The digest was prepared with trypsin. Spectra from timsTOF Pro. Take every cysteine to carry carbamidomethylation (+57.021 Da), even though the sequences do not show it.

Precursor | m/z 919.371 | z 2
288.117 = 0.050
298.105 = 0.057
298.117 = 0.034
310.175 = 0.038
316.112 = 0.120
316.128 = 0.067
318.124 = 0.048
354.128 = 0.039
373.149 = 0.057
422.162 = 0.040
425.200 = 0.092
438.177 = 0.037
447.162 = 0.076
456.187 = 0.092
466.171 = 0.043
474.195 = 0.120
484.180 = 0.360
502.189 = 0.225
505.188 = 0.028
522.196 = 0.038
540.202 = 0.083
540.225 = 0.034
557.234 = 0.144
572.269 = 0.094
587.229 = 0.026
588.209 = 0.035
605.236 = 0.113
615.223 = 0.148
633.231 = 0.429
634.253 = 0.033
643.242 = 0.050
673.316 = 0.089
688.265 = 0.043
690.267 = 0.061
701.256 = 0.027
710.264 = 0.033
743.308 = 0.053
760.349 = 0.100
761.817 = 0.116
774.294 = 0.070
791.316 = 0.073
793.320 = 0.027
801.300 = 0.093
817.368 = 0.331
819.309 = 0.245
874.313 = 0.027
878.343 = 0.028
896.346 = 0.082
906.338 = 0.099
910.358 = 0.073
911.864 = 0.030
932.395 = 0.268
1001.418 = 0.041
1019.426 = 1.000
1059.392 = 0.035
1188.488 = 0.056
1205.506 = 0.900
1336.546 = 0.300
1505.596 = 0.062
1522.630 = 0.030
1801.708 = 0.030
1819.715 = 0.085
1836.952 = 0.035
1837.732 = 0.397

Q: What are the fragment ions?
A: 310.175 is y2, 425.200 is y3, 572.269 is y4, 673.316 is y5, 760.349 is y6, 817.368 is y7, 932.395 is y8, 1019.426 is y9, 1205.506 is y10, 1336.546 is y11, 1522.630 is y12, 761.817 is y12++, 316.112 is b3, 502.189 is b4, 633.231 is b5, 819.309 is b6, 906.338 is b7, 1001.418 is y9-H2O, 1188.488 is y10-NH3, 1505.596 is y12-NH3, 298.105 is b3-H2O, 484.180 is b4-H2O, 615.223 is b5-H2O, 801.300 is b6-H2O, 288.117 is a3, 474.195 is a4, 605.236 is a5, 791.316 is a6, 878.343 is a7, 910.358 is p-H2O++, 1837.732 is p, 298.117 is internal EW-H2O, 316.128 is internal EW, 318.124 is internal WM, 373.149 is internal GEW

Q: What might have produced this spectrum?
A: EGEWMWSDGSTFDYK, probability 0.99

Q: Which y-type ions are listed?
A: y2, y3, y4, y5, y6, y7, y8, y9, y10, y11 and y12.

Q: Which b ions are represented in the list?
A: b3, b4, b5, b6 and b7.

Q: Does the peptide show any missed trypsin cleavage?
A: No, none.

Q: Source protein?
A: Galactose-specific lectin nattectin-like (LOC116046602, A0A8C9ZAZ8, Sander lucioperca), residues 161 to 175 (other genes whose proteins hold it: 2).